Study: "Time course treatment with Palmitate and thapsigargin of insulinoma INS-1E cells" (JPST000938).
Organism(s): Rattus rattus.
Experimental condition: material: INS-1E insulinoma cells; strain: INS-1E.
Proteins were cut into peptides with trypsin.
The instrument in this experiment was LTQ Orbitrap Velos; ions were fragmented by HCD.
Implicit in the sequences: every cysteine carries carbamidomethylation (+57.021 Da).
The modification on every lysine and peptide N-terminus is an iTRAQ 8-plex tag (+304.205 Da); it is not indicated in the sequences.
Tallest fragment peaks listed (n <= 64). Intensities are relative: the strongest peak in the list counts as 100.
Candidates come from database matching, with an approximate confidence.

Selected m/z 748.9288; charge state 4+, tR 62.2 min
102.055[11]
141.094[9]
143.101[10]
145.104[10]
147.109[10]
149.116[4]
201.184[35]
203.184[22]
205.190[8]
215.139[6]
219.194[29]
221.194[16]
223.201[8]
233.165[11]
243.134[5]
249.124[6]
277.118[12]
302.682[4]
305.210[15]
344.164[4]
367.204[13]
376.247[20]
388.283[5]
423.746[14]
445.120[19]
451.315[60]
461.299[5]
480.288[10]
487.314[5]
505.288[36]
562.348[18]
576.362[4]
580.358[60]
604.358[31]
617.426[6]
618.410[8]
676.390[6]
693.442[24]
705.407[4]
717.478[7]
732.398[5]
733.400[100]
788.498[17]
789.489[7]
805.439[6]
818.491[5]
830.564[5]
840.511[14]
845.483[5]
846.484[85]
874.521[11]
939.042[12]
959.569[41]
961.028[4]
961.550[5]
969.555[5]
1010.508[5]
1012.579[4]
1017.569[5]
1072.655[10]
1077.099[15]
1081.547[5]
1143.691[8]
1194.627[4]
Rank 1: AEVELILAKGDEFEFLEK
Match probability: 0.99
Could also be: -
Modified residues: only the fixed ones | Error: -2.5 ppm | Intensity explained: 68% | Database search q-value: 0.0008 | Source protein: E3 ubiquitin/ISG15 ligase TRIM25 (Trim25, Q6P7B3) | Residues: 292-309
Fragment assignments: 451.315 = y1; 580.358 = y2; 693.442 = y3; 840.511 = y4; 969.555 = y5; 961.028 = y11 2+; 1017.569 = y12 2+; 376.247 = b1; 505.288 = b2; 604.358 = b3; 733.400 = b4; 846.484 = b5; 959.569 = b6; 1072.655 = b7; 1143.691 = b8; 788.498 = b9 2+; 874.521 = b11 2+; 939.042 = b12 2+; 1012.579 = b13 2+; 1077.099 = b14 2+; 562.348 = y2-H2O; 576.362 = a3; 705.407 = a4; 818.491 = a5; 215.139 = int. EL-CO; 243.134 = int. EL; 249.124 = int. EF-CO; 277.118 = int. EF; 617.426 = int. LAK; 676.390 = int. AKGD; 102.055 = Imm-E; 305.210 = cleaved tag